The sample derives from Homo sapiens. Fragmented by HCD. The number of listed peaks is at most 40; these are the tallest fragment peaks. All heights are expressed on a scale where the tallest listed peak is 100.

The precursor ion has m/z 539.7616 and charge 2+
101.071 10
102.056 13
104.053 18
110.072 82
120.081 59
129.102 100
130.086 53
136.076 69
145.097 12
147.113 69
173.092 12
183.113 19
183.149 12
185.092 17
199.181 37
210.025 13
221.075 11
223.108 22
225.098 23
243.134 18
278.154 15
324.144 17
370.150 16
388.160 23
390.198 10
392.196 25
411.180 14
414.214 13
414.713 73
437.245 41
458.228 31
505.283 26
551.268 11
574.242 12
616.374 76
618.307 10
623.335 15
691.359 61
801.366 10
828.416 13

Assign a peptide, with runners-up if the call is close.
YSHWINMK
Match probability: 99%

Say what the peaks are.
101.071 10 ?
102.056 13 ?
104.053 18 imm M
110.072 82 imm H
120.081 59 ?
129.102 100 y1-H2O
130.086 53 y1-NH3
136.076 69 imm Y
145.097 12 ?
147.113 69 y1
173.092 12 ?
183.113 19 ?
183.149 12 ?
185.092 17 ?
199.181 37 ?
210.025 13 ?
221.075 11 ?
223.108 22 a2
225.098 23 internal SH
243.134 18 ?
278.154 15 y2
324.144 17 internal HW
370.150 16 b3-H2O
388.160 23 b3
390.198 10 ?
392.196 25 y3
411.180 14 internal SHW
414.214 13 internal WIN
414.713 73 y6^2+
437.245 41 ?
458.228 31 y7^2+
505.283 26 y4
551.268 11 internal HWIN
574.242 12 b4
616.374 76 ?
618.307 10 ?
623.335 15 ?
691.359 61 y5
801.366 10 b6
828.416 13 y6

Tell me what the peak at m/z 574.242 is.
What appears at m/z 574.242 is b4, namely the first 4 residues (YSHW), charge 1+.

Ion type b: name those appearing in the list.
b3, b4 and b6.